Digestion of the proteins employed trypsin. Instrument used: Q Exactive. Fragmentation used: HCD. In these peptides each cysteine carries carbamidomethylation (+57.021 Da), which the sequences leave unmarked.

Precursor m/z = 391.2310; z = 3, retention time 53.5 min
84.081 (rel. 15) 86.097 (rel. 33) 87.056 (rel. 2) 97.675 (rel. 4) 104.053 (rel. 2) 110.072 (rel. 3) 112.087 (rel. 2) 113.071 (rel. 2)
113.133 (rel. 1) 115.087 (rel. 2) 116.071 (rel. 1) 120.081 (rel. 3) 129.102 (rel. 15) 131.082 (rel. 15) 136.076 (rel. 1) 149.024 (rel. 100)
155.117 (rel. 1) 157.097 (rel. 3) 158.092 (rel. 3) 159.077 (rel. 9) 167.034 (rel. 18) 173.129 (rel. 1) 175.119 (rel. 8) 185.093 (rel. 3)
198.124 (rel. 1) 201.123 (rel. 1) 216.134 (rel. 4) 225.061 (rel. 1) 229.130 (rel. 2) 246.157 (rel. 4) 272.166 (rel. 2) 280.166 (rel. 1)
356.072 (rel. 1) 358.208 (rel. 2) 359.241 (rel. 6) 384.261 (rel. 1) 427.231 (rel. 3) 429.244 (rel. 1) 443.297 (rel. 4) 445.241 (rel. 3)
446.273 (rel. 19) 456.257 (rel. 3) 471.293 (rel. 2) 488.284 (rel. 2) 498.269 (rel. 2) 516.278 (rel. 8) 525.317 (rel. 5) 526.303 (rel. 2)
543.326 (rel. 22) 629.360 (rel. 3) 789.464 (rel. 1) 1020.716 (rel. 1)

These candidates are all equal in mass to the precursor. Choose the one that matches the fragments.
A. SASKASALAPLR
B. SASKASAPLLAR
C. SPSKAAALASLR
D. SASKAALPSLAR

It's D: SASKAALPSLAR. Matched b and y ions by option: 3 for A, 5 for B, 3 for C and 10 for D.

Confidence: 0.99
Identified fragments:
ion	m/z
immonium L/I	86.097
y5	543.326
y4	446.273
a2	131.082
immonium K-NH3	84.081
b2	159.077
y1	175.119
b6	516.278
y3	359.241
y5-H2O	525.317
internal SK	216.134
y2	246.157
b5-H2O	427.231
b7	629.360
internal PS	185.093
internal PS-CO	157.097
b5	445.241
y1-NH3	158.092
y2-NH3	229.130
y5-NH3	526.303
internal ASKA	358.208
immonium R-NH3	112.087
y5^2	272.166
b6-H2O	498.269
a6	488.284
internal SK-H2O	198.124
y4-NH3	429.244
internal KAAL	384.261
internal SL-CO	173.129
internal SL	201.123